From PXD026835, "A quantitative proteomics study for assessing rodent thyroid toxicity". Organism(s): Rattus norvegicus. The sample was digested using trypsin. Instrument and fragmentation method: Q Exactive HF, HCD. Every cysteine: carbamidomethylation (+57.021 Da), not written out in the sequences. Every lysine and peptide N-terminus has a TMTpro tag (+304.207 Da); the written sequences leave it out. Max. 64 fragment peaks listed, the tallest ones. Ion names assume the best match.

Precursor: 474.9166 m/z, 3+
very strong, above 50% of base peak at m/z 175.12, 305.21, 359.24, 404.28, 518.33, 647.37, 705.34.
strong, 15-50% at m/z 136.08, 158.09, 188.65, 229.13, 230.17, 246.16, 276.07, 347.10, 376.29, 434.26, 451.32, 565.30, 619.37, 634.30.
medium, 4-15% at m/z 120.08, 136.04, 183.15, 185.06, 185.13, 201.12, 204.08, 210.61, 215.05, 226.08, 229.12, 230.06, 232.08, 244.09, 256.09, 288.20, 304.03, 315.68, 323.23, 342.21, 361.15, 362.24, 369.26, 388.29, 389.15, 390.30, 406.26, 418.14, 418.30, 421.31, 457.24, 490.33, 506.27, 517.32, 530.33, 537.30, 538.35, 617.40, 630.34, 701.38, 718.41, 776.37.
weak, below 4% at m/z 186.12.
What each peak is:
m/z 518.33: b2
m/z 647.37: b3
m/z 175.12: y1
m/z 404.28: b1
m/z 359.24: y3
m/z 305.21: intact tag
m/z 705.34: y6
m/z 634.30: y5
m/z 276.07: int. CD
m/z 376.29: a1
m/z 619.37: a3
m/z 347.10: int. ACD
m/z 246.16: y2
m/z 158.09: y1-NH3
m/z 229.13: y2-NH3
m/z 718.41: b4
m/z 776.37: y7
m/z 389.15: int. CDI
m/z 490.33: a2
m/z 232.08: int. AC
m/z 201.12: int. DI-CO
m/z 244.09: int. NE
m/z 226.08: int. NE-H2O
m/z 229.12: int. DI
m/z 630.34: b3-NH3
m/z 342.21: y3-NH3
m/z 701.38: b4-NH3
m/z 185.13: int. IA
m/z 418.14: int. AACD
m/z 204.08: int. AC-CO
m/z 457.24: y4-NH3
Proposed sequence: VNEAACDIAR (0.99)
PTMs: only the fixed ones
Elemental formula: C52[13C]7H100N16[15N]2O20S
Theoretical neutral mass: 1421.7258 Da
Precursor neutral mass: 1421.728 Da
Stretches of unproven order: C6-D7